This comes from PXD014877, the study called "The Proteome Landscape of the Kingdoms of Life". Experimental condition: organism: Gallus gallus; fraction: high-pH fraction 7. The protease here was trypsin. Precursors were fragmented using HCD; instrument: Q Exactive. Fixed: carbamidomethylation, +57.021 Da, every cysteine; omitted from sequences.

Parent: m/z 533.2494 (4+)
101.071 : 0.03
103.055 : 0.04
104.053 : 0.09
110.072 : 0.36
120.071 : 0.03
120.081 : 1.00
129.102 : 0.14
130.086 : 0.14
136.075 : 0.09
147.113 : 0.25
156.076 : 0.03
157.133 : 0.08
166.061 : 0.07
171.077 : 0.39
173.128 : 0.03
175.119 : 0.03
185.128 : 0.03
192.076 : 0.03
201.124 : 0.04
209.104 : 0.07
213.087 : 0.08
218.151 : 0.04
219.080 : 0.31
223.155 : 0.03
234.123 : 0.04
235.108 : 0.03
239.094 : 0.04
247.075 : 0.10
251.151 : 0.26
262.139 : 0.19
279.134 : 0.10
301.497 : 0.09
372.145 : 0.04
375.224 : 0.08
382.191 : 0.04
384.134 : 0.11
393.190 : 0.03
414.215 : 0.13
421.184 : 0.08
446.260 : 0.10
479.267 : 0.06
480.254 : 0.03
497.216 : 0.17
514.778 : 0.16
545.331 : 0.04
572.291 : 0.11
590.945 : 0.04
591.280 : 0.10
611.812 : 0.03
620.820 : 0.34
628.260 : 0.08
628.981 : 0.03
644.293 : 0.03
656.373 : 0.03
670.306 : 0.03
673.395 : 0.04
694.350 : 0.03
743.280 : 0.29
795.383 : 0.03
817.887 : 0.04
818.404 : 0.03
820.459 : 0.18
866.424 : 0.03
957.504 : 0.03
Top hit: DMLHMDFPDAHFQVALDK 99%
Calculated mass: 2128.9710 Da; Mass error: -1.2 ppm; Backbone bonds with an ion: 16 of 17; Species: Gallus gallus; Termini: one end was not made by the enzyme; Order taken from the database: D1-M2
Labelled peaks:
y1 +K: 147.113
y2 +D: 262.139
y3 +L: 375.224
y4 +A: 446.260
y5 +V: 545.331
y6 +Q: 673.395
y7 +F: 820.459
y8 +H: 957.504
y8 2+: 479.267
y9 2+ +A: 514.778
y10 2+ +D: 572.291
y11 2+ +P: 620.820
y11 3+: 414.215
y12 2+ +F: 694.350
y15 3+ +HMD: 590.945
b2 +DM: 247.075
b4 +LH: 497.216
b5 +M: 628.260
b6 +D: 743.280
b6 2+: 372.145
y1-H2O: 129.102
y1-NH3: 130.086
y11-H2O 2+: 611.812
a2: 219.080
internal AL-CO: 157.133
internal AL: 185.128
internal AH: 209.104
internal PD: 213.087
internal LH-CO: 223.155
internal LH: 251.151
internal MLH: 382.191
internal HMD: 384.134
internal PDAH: 421.184
Q immonium: 101.071
M immonium: 104.053
H immonium: 110.072
F immonium: 120.081